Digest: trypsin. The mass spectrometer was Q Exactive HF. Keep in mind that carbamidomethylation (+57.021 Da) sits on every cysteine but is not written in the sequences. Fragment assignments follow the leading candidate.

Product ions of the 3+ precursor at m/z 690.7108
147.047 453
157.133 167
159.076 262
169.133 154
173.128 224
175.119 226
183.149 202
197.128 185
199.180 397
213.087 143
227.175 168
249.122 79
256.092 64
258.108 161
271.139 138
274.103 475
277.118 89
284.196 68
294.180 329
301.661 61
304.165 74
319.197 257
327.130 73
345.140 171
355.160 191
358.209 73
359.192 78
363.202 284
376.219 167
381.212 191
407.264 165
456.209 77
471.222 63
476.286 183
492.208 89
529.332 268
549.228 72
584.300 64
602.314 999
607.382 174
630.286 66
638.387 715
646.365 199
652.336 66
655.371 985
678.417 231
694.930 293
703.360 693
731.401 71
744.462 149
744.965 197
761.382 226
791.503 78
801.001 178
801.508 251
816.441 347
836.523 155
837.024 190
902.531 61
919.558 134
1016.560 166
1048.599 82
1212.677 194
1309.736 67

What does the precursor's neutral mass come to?
First m/z − 1.00728, then × 3: 2069.111 Da.

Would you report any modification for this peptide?
Negative.

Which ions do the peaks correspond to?
602.314 y5 | 655.371 y12++ | 703.360 y6 | 274.103 b3 | 199.180 int(IL-CO) | 816.441 y7 | 294.180 int(PPV) | 159.076 b2 | 761.382 b8 | 646.365 y12-H2O++ | 1212.677 y11 | 381.212 int(PPVS) | 355.160 int(PEQ) | 197.128 int(PV) | 607.382 int(PPVSIL) | 345.140 b4 | 227.175 int(IL) | 376.219 y3 | 1016.560 y9 | 407.264 int(VLPP) | 258.108 int(EQ) | 169.133 int(PV-CO) | 492.208 b5 | 359.192 y3-NH3 | 456.209 int(TPEQ) | 304.165 int(FGV) | 327.130 b4-H2O | 358.209 y3-H2O | 549.228 b6 | 1309.736 y12 | 630.286 b7-H2O | 256.092 b3-H2O | 584.300 y5-H2O | 301.661 y5++

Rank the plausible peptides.
- SADAFGVLPPVSILTPEQTK: confident, 99%

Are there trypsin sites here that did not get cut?
None.

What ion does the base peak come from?
That peak, m/z 602.314, is y5: the last 5 residues (PEQTK), charge 1+.

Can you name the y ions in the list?
y3, y5, y6, y7, y9, y11 and y12.